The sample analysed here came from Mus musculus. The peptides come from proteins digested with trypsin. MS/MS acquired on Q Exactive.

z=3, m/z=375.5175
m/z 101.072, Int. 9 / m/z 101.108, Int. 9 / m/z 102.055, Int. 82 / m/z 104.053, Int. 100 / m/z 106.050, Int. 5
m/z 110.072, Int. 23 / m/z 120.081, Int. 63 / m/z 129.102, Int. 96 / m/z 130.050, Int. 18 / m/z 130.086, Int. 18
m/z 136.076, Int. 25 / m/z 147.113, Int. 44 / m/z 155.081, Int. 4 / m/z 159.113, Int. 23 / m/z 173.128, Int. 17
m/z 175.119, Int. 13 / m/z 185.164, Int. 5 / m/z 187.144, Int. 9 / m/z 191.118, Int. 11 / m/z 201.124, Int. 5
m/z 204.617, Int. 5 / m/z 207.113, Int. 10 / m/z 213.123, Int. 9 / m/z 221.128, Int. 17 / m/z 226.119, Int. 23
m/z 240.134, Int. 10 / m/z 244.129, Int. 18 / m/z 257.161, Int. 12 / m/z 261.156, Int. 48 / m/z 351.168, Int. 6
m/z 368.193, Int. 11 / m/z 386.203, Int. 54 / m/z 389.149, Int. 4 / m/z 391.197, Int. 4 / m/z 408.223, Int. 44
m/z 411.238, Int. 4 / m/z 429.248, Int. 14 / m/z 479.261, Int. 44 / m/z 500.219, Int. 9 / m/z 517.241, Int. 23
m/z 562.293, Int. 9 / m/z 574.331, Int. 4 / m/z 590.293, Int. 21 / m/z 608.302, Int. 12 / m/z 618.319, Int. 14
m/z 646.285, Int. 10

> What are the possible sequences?
KQEMEAFNK [very high, 99%]

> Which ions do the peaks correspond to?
{"147.113": "y1 +K", "261.156": "y2 +N", "408.223": "y3 +F", "204.617": "y3 2+", "479.261": "y4 +A", "240.134": "y4 2+", "608.302": "y5 +E", "257.161": "b2 +KQ", "386.203": "b3 +E", "517.241": "b4 +M", "646.285": "b5 +E", "129.102": "y1-H2O", "130.086": "y1-NH3", "244.129": "y2-NH3", "391.197": "y3-NH3", "590.293": "y5-H2O", "120.081": "b2-H2O 2+", "368.193": "b3-H2O", "500.219": "b4-NH3", "101.108": "a1", "389.149": "int(QEM)", "101.072": "Q immonium", "102.055": "E immonium", "104.053": "M immonium"}

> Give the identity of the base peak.
m/z 104.053, ion M immonium, the immonium ion of methionine.

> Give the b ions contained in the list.
b2, b3, b4 and b5.